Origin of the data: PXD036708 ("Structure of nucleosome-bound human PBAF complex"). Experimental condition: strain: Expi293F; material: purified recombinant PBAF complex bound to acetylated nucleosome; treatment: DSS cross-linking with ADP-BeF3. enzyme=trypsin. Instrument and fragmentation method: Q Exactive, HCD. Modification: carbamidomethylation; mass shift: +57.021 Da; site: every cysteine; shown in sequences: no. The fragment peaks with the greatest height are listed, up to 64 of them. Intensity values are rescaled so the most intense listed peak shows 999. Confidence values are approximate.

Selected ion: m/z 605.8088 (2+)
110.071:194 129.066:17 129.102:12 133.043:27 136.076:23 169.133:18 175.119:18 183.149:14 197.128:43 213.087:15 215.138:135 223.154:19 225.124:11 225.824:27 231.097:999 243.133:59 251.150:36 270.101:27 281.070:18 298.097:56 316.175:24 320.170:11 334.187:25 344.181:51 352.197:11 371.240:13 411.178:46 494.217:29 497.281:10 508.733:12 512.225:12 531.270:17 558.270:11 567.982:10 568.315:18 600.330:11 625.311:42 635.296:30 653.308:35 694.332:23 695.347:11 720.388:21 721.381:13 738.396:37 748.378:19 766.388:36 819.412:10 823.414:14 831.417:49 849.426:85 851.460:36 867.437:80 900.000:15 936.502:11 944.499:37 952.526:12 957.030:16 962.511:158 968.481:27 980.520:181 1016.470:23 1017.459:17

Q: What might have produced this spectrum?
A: EIICHLTLPD
P(correct): 99%
Could also be: none found

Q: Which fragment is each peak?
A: 110.071 = imm(H); 133.043 = imm(C(cam)); 213.087 = y2-H2O; 215.138 = a2; 223.154 = int HL-CO; 225.124 = b2-H2O; 231.097 = y2; 243.133 = b2; 251.150 = int HL; 270.101 = int CH-CO; 298.097 = int CH; 334.187 = int HLT-H2O; 344.181 = y3; 352.197 = int HLT; 411.178 = int ICH; 512.225 = int CHLT; 625.311 = a5; 635.296 = b5-H2O; 653.308 = b5; 738.396 = a6; 748.378 = b6-H2O; 766.388 = b6; 849.426 = b7-H2O; 867.437 = b7; 952.526 = a8; 962.511 = b8-H2O; 968.481 = y8; 980.520 = b8

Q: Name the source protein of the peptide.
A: AT-rich interactive domain-containing protein 2 (ARID2, Q68CP9), residues 402 to 411.

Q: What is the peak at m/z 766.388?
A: The ion b6 gives the peak at m/z 766.388; it corresponds to the first 6 residues (EIICHL), charge 1+.